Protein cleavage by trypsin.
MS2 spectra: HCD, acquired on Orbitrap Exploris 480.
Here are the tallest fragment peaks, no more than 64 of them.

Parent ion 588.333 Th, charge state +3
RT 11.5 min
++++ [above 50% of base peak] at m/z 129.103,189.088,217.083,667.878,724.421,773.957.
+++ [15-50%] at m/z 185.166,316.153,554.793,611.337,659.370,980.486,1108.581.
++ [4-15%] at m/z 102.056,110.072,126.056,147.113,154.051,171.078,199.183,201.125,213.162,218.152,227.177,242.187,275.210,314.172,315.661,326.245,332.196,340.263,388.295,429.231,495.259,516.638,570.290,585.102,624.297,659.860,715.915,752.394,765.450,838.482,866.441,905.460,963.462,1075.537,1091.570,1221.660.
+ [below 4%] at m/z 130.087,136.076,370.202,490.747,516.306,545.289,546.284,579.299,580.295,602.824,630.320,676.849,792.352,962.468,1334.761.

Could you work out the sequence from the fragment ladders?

From precursor m/z 588.333 and charge 3+, the neutral mass comes to 1761.977 Da.

y series read C-terminus first; origin at water plus a proton (19.018):
y1 147.113: +128.095 = K
y2 218.152: +71.039 = A
y3 332.196: +114.044 = N
y4 495.259: +163.063 = Y
y5 624.297: +129.038 = E
y6 752.394: +128.097 = K
y7 866.441: +114.047 = N
y8 980.486: +114.045 = N
y9 1108.581: +128.095 = K
y10 1221.660: +113.079 = L/I
y11 1334.761: +113.101 = L/I
Last y ion to whole peptide (MH+): 428.22 = residues left unassigned

Starting from a proton (1.007), the b series reads from the N-terminus:
b2 217.083: +216.076 = tentatively C + L/I, or D + T, or E + S, order unknown
b3 316.153: +99.070 = V

The complement of y 1334.761 lies 113.08 from b 316.153: L/I

The steps fix [216.076 Da]VLLLKNNKEYNAK, where a mass stands for residues that they leave open. I and L are not distinguished.

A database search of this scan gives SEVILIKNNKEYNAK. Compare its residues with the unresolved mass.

216.076 Da is SE, whose residues add up to 216.075.
Peptide mass: 1761.962 Da (calculated).

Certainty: near certain
Annotated peaks: immonium E = 102.056 | y1-18 = 129.103 | y1-17 = 130.087 | immonium Y = 136.076 | y1 = 147.113 | int(VI-28) = 185.166 | a2 = 189.088 | int(IL-28) = 199.183 | y2-17 = 201.125 | int(VI) = 213.162 | b2 = 217.083 | y2 = 218.152 | int(IL) = 227.177 | int(IK) = 242.187 | b3 = 316.153 | int(VIL) = 326.245 | y3 = 332.196 | int(ILI) = 340.263 | y8^2 = 490.747 | y4 = 495.259 | y13^3 = 516.306 | y13^3 isotope = 516.638 | y9-17^2 = 546.284 | y9^2 = 554.793 | y10-17^2 = 602.824 | y10^2 = 611.337 | y5 = 624.297 | y11-17^2 = 659.370 | y11^2 = 667.878 | y12-17^2 = 715.915 | y12^2 = 724.421 | y6 = 752.394 | y13-17^2 = 765.450 | y13^2 = 773.957 | y14^2 = 838.482 | y7 = 866.441 | y8-18 = 962.468 | y8-17 = 963.462 | y8 = 980.486 | y9 = 1108.581 | y10 = 1221.660 | y11 = 1334.761